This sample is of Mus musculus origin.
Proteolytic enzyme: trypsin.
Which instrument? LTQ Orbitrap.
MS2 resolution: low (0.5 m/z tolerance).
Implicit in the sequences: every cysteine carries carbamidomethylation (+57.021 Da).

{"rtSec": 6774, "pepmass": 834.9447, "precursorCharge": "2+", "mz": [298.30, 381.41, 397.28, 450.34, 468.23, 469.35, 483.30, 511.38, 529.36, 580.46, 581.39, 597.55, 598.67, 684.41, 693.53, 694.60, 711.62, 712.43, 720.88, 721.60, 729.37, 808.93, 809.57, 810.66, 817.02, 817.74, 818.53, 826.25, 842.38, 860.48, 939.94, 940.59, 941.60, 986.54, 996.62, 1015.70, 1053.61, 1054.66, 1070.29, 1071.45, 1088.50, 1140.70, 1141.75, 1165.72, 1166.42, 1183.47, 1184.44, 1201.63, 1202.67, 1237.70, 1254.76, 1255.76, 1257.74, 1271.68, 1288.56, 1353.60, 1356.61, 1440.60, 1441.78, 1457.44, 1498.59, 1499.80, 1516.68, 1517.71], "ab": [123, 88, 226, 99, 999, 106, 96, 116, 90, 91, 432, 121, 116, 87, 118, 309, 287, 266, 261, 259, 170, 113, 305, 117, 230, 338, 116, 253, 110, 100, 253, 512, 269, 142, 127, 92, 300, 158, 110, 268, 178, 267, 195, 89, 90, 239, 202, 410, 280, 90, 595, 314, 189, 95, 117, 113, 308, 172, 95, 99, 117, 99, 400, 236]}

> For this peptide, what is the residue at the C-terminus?
Lysine, symbol K.

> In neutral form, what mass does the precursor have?
That works out to 1667.875 Da: (m/z − 1.00728) × 2.

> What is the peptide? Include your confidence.
DLSVNSLMDILSEVK(+6)
P(correct): 99%

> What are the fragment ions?
381.41 [y3+] | 397.28 [b4-H2O+] | 450.34 [y4-H2O+] | 468.23 [y4+] | 469.35 [y4+ M+1] | 511.38 [b5-H2O+] | 529.36 [b5+] | 581.39 [y5+] | 694.60 [y6+] | 720.88 [y13++] | 729.37 [b7+] | 809.57 [y7+] | 810.66 [y7+ M+1] | 826.25 [prec-H2O++] | 842.38 [b8-H2O+] | 860.48 [b8+] | 940.59 [y8+] | 941.60 [y8+ M+1] | 1053.61 [y9+] | 1054.66 [y9+ M+1] | 1088.50 [b10+] | 1140.70 [y10+] | 1141.75 [y10+ M+1] | 1201.63 [b11+] | 1202.67 [b11+ M+1] | 1237.70 [y11-NH3+] | 1254.76 [y11+] | 1255.76 [y11+ M+1] | 1271.68 [b12-NH3+] | 1288.56 [b12+] | 1516.68 [b14+] | 1517.71 [b14+ M+1]

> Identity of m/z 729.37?
The peak at m/z 729.37 is assigned to b7+, which represents the first 7 residues (DLSVNSL), charge 1+.

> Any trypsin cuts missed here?
No.